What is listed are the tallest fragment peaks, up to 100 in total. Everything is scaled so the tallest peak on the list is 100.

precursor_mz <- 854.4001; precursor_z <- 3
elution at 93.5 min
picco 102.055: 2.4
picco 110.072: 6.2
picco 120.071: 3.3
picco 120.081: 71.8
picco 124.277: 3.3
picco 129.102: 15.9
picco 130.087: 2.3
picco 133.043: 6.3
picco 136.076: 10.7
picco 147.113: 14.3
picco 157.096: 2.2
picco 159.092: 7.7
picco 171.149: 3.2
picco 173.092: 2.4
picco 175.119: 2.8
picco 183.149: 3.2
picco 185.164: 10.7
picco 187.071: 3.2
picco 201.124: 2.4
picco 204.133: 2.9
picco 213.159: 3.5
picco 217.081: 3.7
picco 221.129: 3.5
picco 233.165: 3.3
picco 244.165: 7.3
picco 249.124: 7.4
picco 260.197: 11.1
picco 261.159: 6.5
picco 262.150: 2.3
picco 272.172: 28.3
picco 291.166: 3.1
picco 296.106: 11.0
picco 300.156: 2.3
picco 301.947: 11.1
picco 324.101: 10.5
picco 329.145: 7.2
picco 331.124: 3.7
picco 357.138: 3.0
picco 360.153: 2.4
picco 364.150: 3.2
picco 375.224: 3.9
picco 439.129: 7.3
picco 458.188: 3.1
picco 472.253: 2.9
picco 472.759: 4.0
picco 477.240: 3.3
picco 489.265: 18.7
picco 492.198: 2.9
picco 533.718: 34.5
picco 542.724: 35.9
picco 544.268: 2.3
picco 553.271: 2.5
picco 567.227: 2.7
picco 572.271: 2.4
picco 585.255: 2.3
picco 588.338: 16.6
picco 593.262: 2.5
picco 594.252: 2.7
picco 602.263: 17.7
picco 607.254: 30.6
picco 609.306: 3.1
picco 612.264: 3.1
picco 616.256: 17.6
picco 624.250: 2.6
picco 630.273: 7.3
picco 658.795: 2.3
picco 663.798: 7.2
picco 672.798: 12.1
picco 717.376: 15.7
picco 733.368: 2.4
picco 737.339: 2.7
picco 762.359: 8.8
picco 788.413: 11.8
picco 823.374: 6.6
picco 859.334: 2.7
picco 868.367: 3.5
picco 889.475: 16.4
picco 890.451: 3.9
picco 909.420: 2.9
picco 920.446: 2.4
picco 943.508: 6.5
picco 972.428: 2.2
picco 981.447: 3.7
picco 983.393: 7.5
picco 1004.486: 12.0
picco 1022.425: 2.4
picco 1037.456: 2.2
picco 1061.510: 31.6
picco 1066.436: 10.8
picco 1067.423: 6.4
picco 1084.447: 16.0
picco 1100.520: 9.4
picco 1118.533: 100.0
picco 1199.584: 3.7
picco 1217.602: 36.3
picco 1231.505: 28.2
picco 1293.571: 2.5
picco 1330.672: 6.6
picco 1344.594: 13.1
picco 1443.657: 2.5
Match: C[+57.0215]YDKGPFDTFLVGGDTAEVNDIK - 99%
Molecular formula: C113H169N27O39S; Calculated mass: 2560.1792 Da; Precursor error: -0.3 ppm; Explained intensity: 79%; Order taken from the database: C1-Y2, P6-F7
Fragment ions:
mz,ion
147.113,y1 +K
260.197,y2 +I
375.224,y3 +D
489.265,y4 +N
588.338,y5 +V
717.376,y6 +E
788.413,y7 +A
889.475,y8 +T
1004.486,y9 +D
1061.510,y10 +G
1118.533,y11 +G
1217.602,y12 +V
609.306,y12(2+)
1330.672,y13 +L
324.101,b2 +C[+57.0215]Y
439.129,b3 +D
567.227,b4 +K
624.250,b5 +G
868.367,b7 +PF
983.393,b8 +D
492.198,b8(2+)
1084.447,b9 +T
542.724,b9(2+)
1231.505,b10 +F
616.256,b10(2+)
1344.594,b11 +L
672.798,b11(2+)
1443.657,b12 +V
129.102,y1-H2O
130.087,y1-NH3
1100.520,y11-H2O
1199.584,y12-H2O
1066.436,b9-H2O
1067.423,b9-NH3
533.718,b9-H2O(2+)
607.254,b10-H2O(2+)
663.798,b11-H2O(2+)
133.043,a1
296.106,a2
157.096,int(VG)
173.092,int(TA)
185.164,int(LV-CO)
213.159,int(LV)
217.081,int(DT)
221.129,int(TF-CO)
233.165,int(FL-CO)
249.124,int(TF)
261.159,int(FL)
300.156,int(AEV)
329.145,int(VND)
331.124,int(GGDT)
360.153,int(PFD)
364.150,int(FDT)
458.188,int(EVND)
102.055,imm. E
120.081,imm. F
136.076,imm. Y

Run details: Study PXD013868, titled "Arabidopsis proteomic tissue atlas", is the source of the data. Source organism: Arabidopsis thaliana. Conditions of this sample: strain: Columbia-0; genotype: wild type. Cleaved with trypsin. Instrument: Q Exactive HF, HCD.